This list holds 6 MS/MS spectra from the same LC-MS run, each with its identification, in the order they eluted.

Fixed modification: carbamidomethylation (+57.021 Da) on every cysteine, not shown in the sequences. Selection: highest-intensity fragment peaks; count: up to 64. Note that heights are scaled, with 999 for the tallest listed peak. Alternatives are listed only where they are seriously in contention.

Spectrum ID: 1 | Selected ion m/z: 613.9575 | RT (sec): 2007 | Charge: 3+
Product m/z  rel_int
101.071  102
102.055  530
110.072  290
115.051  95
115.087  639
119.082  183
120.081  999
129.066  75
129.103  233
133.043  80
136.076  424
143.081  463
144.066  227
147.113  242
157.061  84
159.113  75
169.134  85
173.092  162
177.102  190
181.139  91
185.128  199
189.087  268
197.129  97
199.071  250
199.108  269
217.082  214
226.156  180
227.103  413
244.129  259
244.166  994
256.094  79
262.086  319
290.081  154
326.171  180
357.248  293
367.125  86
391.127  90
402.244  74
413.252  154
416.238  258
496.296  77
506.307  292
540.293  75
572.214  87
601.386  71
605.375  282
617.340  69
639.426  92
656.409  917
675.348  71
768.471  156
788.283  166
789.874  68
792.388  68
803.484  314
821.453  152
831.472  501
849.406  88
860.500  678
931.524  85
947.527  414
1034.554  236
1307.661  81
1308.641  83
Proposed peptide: AATCEGSESSGFGKLPKN [0.90]
Matched intensity: 41% | Residues whose order the peaks leave open: C4-E5, G6-E8, G13-N18
Interpreted peaks: 102.055 E immonium; 115.051 y1-H2O; 115.087 a2; 120.081 F immonium; 133.043 C(cam) immonium; 143.081 b2; 244.129 b3; 391.127 TCE internal; 402.244 y7^2; 572.214 b6-H2O; 656.409 y6; 788.283 b8-H2O; 789.874 y15-H2O^2; 803.484 y7; 849.406 y16^2; 860.500 y8; 947.527 y9; 1034.554 y10; 1307.661 y13

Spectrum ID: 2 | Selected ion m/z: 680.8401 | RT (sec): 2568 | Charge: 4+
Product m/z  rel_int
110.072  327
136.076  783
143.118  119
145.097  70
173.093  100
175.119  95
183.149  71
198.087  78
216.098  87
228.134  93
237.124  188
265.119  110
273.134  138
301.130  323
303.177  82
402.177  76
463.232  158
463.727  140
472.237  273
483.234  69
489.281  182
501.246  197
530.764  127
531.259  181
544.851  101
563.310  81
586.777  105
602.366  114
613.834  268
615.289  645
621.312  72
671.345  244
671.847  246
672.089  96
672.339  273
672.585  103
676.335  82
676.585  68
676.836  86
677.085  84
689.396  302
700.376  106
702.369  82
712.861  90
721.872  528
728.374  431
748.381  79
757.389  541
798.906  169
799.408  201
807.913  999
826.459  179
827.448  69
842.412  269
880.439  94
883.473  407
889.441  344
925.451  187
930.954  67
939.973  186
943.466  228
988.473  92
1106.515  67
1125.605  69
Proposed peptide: HYTVNLNTYTATDTKGHSLSVQ[Deamidated]RL [0.90]
Matched intensity: 69% | Residues whose order the peaks leave open: H1-Y2, T12-L24
Interpreted peaks: 110.072 H immonium; 136.076 Y immonium; 145.097 TA-CO internal; 173.093 TA internal; 198.087 NT-H2O internal; 216.098 NT internal; 228.134 NL internal; 237.124 YT-CO internal; 265.119 YT internal; 273.134 a2; 301.130 b2; 402.177 b3; 463.232 b8-H2O^2; 463.727 b8-NH3^2; 472.237 b8^2; 483.234 b4-H2O; 501.246 b4; 615.289 b5; 676.335 prec-H2O^4; 676.585 prec-NH3^4; 676.836 prec-NH3^4 13C; 677.085 prec-NH3^4 13C2; 700.376 a6; 721.872 y13^2; 728.374 b6; 757.389 y14^2; 798.906 y15-H2O^2; 799.408 y15-NH3^2; 807.913 y15^2; 842.412 b7; 880.439 y16-H2O^2; 889.441 y16^2; 925.451 b8-H2O; 939.973 y17^2; 943.466 b8; 988.473 y18-NH3^2; 1106.515 b9

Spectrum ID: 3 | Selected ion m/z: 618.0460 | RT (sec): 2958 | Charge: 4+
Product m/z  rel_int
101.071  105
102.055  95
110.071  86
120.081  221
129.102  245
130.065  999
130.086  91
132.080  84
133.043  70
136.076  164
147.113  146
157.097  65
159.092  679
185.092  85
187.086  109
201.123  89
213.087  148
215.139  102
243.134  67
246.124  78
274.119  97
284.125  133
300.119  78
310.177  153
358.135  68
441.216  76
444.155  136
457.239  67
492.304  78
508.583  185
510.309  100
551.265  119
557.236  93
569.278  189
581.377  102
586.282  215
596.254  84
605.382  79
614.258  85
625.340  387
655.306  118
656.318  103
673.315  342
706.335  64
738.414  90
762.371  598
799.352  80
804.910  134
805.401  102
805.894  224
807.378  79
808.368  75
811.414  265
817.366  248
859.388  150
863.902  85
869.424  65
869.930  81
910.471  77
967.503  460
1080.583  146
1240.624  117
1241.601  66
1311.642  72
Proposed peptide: KQEAESWSPDACLGVKQMYKN [0.99]
Matched intensity: 57% | Residues whose order the peaks leave open: K1-A4, P9-D10, K16-N21
Interpreted peaks: 101.071 Q immonium; 102.055 E immonium; 120.081 b2-H2O^2; 129.102 GV-CO internal; 133.043 C(cam) immonium; 136.076 Y immonium; 157.097 GV internal; 159.092 W immonium; 185.092 b3-NH3^2; 213.087 PD internal; 246.124 SW-CO internal; 274.119 SW internal; 284.125 PDA internal; 300.119 SPD internal; 444.155 PDAC internal; 457.239 b4; 508.583 y13^3; 551.265 KQMY internal; 557.236 PDACL internal; 586.282 b5; 614.258 PDACLG internal; 655.306 b6-H2O; 673.315 b6; 762.371 y13^2; 805.894 y14^2; 811.414 y6; 859.388 b7; 910.471 y7; 967.503 y8; 1080.583 y9; 1240.624 y10; 1311.642 y11

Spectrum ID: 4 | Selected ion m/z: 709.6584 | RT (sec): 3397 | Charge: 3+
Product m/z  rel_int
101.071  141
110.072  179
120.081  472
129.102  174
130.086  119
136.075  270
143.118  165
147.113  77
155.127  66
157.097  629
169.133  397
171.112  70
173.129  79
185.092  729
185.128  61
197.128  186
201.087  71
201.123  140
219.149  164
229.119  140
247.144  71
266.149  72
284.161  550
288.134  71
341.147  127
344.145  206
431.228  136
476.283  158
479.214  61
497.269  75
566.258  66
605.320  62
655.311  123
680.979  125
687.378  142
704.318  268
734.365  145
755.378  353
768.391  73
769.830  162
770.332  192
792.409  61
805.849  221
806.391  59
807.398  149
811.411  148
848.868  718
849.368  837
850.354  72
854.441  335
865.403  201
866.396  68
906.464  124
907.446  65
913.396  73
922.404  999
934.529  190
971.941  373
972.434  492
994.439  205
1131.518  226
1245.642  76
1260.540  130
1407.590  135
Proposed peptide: SPVFSAMFEHEMEESKKN [0.99]
Matched intensity: 66% | Residues whose order the peaks leave open: S1-P2, S5-A6, S15-N18
Interpreted peaks: 110.072 H immonium; 120.081 F immonium; 157.097 a2; 169.133 PV-CO internal; 185.092 b2; 197.128 PV internal; 219.149 VF-CO internal; 247.144 VF internal; 266.149 b3-H2O; 284.161 b3; 431.228 b4; 476.283 y4; 566.258 y9^2; 605.320 y5; 704.318 y11^2; 734.365 y6; 769.830 y12^2; 770.332 y12^2 13C; 848.868 y14^2; 849.368 y14^2 13C; 865.403 y7; 913.396 y15-H2O^2; 922.404 y15^2; 971.941 y16^2; 972.434 y16^2 13C; 994.439 y8; 1131.518 y9; 1260.540 y10

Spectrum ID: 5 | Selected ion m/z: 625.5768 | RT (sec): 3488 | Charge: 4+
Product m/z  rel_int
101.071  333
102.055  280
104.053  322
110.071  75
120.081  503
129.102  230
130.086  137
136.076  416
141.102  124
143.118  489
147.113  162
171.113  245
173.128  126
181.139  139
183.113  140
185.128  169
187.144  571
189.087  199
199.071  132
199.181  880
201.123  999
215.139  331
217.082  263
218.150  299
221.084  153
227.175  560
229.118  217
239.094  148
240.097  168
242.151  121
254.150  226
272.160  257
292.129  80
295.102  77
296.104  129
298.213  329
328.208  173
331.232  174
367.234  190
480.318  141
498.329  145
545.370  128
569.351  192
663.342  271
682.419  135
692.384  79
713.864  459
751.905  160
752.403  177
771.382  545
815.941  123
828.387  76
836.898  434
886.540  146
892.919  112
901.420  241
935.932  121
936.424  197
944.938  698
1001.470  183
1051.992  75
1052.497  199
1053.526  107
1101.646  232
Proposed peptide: ILAVTISEMDTGNDDKHTLLAKN [0.90]
Matched intensity: 42% | Residues whose order the peaks leave open: G12-N23
Interpreted peaks: 102.055 E immonium; 104.053 M immonium; 110.071 H immonium; 199.181 a2; 227.175 b2; 254.150 AVT-H2O internal; 272.160 AVT internal; 298.213 b3; 480.318 b5-H2O; 498.329 b5; 663.342 y12^2; 713.864 y13^2; 771.382 y14^2; 828.387 y15-NH3^2; 836.898 y15^2; 892.919 y16-NH3^2; 901.420 y16^2; 935.932 y17-H2O^2; 936.424 y17-NH3^2; 944.938 y17^2; 1001.470 y18^2; 1051.992 y19^2

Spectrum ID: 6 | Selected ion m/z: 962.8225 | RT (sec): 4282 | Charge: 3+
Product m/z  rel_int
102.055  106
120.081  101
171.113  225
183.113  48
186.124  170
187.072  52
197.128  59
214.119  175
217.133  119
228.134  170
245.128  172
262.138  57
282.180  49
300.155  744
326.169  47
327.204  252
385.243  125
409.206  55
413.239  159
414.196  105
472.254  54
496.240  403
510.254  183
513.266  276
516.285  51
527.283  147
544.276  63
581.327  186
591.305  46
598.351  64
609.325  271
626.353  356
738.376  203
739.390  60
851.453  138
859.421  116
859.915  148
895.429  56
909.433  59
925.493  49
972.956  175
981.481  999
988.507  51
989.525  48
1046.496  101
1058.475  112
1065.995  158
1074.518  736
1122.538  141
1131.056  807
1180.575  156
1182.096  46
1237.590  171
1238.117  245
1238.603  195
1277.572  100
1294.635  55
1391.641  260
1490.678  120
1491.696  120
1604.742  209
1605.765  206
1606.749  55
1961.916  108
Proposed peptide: LGEINVIGEPFLNVNCEHIKSFDKN [0.99]
Matched intensity: 75% | Residues whose order the peaks leave open: L1-G2, G8-E9, P10-F11, C16-E17, K20-N25
Interpreted peaks: 102.055 E immonium; 120.081 F immonium; 171.113 b2; 186.124 NV-CO internal; 187.072 GE internal; 214.119 NV internal; 217.133 PF-CO internal; 228.134 IN internal; 245.128 PF internal; 300.155 b3; 327.204 INV internal; 385.243 a4; 413.239 b4; 414.196 GEIN internal; 472.254 PFLN internal; 510.254 b5-NH3; 527.283 b5; 598.351 a6; 609.325 b6-NH3; 626.353 b6; 738.376 y6; 851.453 y7; 859.421 y14^2; 925.493 b9; 972.956 y16-NH3^2; 981.481 y16^2; 988.507 y8; 1065.995 y18-NH3^2; 1074.518 y18^2; 1122.538 y19-NH3^2; 1131.056 y19^2; 1180.575 y20^2; 1237.590 y21^2; 1277.572 y10; 1391.641 y11; 1490.678 y12; 1604.742 y13; 1961.916 y16

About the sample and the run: The sample under study is from Homo sapiens. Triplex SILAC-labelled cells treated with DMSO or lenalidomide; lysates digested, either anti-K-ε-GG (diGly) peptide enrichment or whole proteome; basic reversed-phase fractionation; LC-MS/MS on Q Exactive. Conditions of this sample: extract: diGly (K-epsilon-GG) ubiquitin remnant enrichment; method: triplex SILAC (light/medium/heavy), basic reversed-phase fractionation, Q Exactive; silac mix: light DMSO, medium lenalidomide 1 uM, heavy lenalidomide 10 uM; fraction: 2. Fragmentation used: HCD.